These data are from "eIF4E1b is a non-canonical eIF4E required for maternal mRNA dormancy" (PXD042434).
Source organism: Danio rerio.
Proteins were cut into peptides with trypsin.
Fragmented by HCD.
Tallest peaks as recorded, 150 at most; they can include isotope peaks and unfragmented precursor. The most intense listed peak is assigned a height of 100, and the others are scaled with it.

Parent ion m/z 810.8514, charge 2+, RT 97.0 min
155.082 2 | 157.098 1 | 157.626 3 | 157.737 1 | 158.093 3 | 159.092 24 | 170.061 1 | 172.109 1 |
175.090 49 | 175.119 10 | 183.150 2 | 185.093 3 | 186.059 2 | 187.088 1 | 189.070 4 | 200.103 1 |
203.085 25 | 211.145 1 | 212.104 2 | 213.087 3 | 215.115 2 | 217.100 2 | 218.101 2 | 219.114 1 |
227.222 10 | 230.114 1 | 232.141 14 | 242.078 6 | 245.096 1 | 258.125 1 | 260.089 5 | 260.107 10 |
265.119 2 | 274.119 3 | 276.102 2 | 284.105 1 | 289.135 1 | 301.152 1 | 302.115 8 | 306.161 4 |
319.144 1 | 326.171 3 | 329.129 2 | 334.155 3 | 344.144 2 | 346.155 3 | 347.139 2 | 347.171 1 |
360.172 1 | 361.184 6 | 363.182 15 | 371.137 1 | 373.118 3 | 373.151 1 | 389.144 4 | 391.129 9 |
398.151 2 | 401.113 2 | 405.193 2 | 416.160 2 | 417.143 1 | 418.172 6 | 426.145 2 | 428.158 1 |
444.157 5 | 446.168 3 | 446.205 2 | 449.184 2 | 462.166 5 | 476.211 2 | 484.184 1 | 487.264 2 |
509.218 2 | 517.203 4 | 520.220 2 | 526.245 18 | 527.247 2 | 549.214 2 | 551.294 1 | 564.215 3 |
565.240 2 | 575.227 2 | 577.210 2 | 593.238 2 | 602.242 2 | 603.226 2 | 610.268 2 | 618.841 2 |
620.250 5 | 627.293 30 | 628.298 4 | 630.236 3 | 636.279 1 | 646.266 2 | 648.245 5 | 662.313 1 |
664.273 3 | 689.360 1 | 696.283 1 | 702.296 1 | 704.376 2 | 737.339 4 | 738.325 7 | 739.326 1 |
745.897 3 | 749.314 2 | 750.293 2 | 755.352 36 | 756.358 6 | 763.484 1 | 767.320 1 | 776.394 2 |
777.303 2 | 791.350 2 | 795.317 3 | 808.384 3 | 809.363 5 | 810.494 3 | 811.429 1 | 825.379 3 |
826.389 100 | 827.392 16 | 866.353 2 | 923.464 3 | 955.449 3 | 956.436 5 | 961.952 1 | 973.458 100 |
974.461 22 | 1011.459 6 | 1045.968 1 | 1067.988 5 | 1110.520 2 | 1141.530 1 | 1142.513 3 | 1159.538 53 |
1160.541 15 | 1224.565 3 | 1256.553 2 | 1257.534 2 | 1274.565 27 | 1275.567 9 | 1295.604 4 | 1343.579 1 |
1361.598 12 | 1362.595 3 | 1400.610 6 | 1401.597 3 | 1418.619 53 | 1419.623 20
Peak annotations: y1-NH3 (158.093), Imm-W (159.092), AQ-CO internal (172.109), a2 (175.090), y1 (175.119), MG internal (189.070), AQ internal (200.103), b2 (203.085), QT-H2O internal (212.104), y2-NH3 (215.115), FA internal (219.114), QT internal (230.114), y2 (232.141), GSD-H2O internal (242.078), GSD internal (260.089), b3 (260.107), TY internal (265.119), DW-CO internal (274.119), MGS internal (276.102), AQT internal (301.152), DW internal (302.115), WF-CO internal (306.161), a4 (319.144), b4-H2O (329.129), WF internal (334.155), y3-NH3 (346.155), b4 (347.139), FAQ internal (347.171), y3 (363.182), SDW-H2O internal (371.137), SDW internal (389.144), MGSD internal (391.129), WFA internal (405.193), b5-H2O (444.157), GSDW internal (446.168), DWF internal (449.184), b5 (462.166), y4-NH3 (509.218), DWFA internal (520.220), y4 (526.245), y4 isotope (527.247), y5-NH3 (610.268), a6 (620.250), y5 (627.293), y5 isotope (628.298), b6-H2O (630.236), b6 (648.245), y6-H2O (737.339), y6-NH3 (738.325), y6-NH3 isotope (739.326), y6 (755.352), y6 isotope (756.358), a7 (767.320), b7-H2O (777.303), b7 (795.317), y7-H2O (808.384), y7 (826.389), y7 isotope (827.392), b8 (866.353), y8-H2O (955.449), y8-NH3 (956.436), y8 (973.458), y8 isotope (974.461), y9-H2O (1141.530), y9-NH3 (1142.513), y9 (1159.538), y9 isotope (1160.541), y10-H2O (1256.553), y10-NH3 (1257.534), y10 (1274.565), y10 isotope (1275.567), y11-H2O (1343.579), y11 (1361.598), y11 isotope (1362.595), y12-H2O (1400.610), y12 (1418.619), y12 isotope (1419.623)
Putative IDs: {"AMGSDWFAQTYMGR": 0.99}
Modifications: none; Chemical formula: C71H101N19O21S2; Error: +1.3 ppm; Intensity explained: 83%; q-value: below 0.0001; Protein match: Trifunctional enzyme subunit beta, mitochondrial (hadhb, Q7ZTH6)